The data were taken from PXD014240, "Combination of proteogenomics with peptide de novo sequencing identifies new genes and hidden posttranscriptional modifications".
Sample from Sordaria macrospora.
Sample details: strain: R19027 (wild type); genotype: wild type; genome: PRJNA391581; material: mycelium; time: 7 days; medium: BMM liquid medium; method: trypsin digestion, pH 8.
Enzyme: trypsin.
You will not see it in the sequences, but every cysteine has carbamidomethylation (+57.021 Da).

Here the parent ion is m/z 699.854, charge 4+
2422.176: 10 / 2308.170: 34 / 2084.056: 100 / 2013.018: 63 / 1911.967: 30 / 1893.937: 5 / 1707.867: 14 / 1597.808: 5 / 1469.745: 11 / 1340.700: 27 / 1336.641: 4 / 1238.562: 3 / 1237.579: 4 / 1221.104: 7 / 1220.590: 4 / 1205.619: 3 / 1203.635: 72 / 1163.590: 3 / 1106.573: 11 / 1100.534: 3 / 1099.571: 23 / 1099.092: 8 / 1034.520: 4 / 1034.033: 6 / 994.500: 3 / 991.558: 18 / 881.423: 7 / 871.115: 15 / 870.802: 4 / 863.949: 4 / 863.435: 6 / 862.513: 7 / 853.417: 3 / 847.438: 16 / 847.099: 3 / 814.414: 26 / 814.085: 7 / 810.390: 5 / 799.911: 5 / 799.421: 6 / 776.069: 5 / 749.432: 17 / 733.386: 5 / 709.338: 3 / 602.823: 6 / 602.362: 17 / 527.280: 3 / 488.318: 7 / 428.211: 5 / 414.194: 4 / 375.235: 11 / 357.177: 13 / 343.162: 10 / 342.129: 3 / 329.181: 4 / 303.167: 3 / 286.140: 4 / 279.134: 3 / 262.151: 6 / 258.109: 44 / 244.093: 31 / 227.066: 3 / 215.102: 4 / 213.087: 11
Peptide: DAAVDQLATWQKEHPDELFNLLSR (prob. 99%)
Modifications: none
Monoisotopic mass: 2795.3879 Da
Explained intensity: 75%
Bonds covered: 17 of 23
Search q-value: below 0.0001
Protein: TATA-binding protein-associated factor mot1 (SMACR_02000, A0A8S8ZLZ6)
Protein's organism: Sordaria macrospora
Neutral mass: 2795.387 Da
Residues whose order the peaks leave open: D1-A3, D5-L7, W10-Q11, S23-R24
Peak annotations: 213.087 int. PD; 215.102 int. VD; 244.093 int. DQ; 258.109 b(3); 262.151 y(2); 286.140 int. AVD; 329.181 a(4); 342.129 int. PDE; 343.162 int. VDQ; 357.177 b(4); 375.235 y(3); 428.211 int. DQLA; 488.318 y(4); 602.362 y(5); 749.432 y(6); 799.421 y(13) 2+; 814.085 y(20) 3+; 847.099 y(21) 3+; 862.513 y(7); 991.558 y(8); 1034.033 y(17)-NH3 2+; 1106.573 y(9); 1203.635 y(10); 1340.700 y(11); 1469.745 y(12); 1707.867 y(14)-H2O; 1893.937 y(15)-H2O; 1911.967 y(15); 2013.018 y(16); 2084.056 y(17); 2308.170 y(19)-NH3; 2422.176 b(21)